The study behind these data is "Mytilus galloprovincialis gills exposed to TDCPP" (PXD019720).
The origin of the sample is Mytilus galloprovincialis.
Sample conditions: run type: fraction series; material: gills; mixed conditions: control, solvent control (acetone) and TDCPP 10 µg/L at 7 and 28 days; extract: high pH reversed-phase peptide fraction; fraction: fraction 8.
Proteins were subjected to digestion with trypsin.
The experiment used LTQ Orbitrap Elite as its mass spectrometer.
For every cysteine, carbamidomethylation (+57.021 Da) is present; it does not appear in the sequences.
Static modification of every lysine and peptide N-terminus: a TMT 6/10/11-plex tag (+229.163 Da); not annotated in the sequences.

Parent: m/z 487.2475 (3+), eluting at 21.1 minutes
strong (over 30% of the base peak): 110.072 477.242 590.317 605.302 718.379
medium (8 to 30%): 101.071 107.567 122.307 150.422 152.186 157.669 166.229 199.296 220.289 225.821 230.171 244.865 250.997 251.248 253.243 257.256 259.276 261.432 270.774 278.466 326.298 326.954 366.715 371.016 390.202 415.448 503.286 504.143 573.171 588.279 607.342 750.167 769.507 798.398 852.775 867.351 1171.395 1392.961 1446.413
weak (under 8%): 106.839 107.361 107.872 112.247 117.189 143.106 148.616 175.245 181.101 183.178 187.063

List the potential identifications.
CLSQHQGTSGR
Confidence: 99%

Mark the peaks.
H immonium: 110.072
y5: 477.242
b3: 590.317
b4: 718.379
y6: 605.302
b1: 390.202
y6-NH3: 588.279
whole tag: 230.171
b2: 503.286
Q immonium: 101.071

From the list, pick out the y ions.
y5 and y6.